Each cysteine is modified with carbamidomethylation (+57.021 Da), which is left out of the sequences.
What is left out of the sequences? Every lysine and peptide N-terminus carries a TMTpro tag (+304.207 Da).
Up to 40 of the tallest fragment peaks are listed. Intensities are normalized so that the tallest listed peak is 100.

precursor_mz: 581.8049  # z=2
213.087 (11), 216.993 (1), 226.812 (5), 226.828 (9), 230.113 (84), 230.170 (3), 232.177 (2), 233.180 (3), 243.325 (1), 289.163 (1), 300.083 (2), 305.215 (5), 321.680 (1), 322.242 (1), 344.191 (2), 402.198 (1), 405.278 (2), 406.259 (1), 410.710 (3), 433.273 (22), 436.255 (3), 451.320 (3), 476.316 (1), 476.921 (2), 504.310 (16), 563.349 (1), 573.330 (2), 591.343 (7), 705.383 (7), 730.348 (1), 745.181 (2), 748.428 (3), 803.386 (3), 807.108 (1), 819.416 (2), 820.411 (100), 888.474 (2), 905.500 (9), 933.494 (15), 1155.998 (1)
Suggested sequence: QASNDLPN
Certainty: 99%
PTMs: only the fixed ones | Mass error: +0.2 ppm | Matched intensity: 83% | Bonds covered: 6 of 7 | Observed mass: 1161.595 Da | Peptide ends: one end was not made by the enzyme | Order taken from the database: P7-N8
Labelled peaks: b5+ 820.411, y2+ 230.113, b1+ 433.273, b2+ 504.310, b6+ 933.494, y2-NH3+ 213.087, a6+ 905.500, b3+ 591.343, b4+ 705.383, tag ion 305.215, b5-NH3+ 803.386, a1+ 405.278, b3-H2O+ 573.330, a3+ 563.349, a2+ 476.316

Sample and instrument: The proteins were cleaved with trypsin. MS/MS acquired on Orbitrap Fusion Lumos.